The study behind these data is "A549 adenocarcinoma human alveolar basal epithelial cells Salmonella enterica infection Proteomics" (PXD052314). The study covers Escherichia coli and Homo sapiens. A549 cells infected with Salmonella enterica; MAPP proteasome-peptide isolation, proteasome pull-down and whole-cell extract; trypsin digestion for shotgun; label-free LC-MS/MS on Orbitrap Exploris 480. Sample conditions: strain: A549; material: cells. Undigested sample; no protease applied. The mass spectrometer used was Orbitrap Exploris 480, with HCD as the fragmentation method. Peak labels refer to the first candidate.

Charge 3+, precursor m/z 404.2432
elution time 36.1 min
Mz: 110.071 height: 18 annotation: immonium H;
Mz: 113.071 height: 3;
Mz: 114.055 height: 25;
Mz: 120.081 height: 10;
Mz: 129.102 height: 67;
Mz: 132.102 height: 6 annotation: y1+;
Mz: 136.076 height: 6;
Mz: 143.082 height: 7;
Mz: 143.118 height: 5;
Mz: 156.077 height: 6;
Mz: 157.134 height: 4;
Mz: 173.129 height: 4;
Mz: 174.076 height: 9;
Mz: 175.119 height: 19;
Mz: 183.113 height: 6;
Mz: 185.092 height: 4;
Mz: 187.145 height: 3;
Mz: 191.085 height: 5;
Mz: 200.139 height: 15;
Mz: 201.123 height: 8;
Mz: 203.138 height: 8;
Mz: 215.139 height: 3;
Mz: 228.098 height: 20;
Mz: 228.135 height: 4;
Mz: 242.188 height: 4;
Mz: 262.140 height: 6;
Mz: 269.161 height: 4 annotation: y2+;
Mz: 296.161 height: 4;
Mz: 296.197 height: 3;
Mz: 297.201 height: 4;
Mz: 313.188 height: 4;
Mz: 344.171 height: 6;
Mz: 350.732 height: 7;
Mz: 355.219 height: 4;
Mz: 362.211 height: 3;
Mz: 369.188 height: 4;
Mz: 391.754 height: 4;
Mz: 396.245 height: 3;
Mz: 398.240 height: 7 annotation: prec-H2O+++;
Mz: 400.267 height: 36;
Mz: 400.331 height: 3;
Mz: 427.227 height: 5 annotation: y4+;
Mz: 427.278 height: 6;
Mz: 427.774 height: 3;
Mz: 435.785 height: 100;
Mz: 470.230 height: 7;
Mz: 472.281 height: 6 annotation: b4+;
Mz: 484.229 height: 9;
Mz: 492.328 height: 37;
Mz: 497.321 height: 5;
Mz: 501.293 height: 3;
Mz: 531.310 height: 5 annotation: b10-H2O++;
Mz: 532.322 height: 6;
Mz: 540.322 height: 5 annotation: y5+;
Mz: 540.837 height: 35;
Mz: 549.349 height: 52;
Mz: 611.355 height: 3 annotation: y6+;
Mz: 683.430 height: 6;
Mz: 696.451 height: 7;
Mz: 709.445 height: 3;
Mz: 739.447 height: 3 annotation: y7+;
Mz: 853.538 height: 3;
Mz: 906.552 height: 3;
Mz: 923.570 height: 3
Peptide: ETLKKALTGHL
Conf.: very likely, 90%
Runners-up: none found
Modifications: none
Precursor error: -0.3 ppm
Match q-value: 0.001
Organism: Homo sapiens
Order taken from the database: E1-K4, T8-G9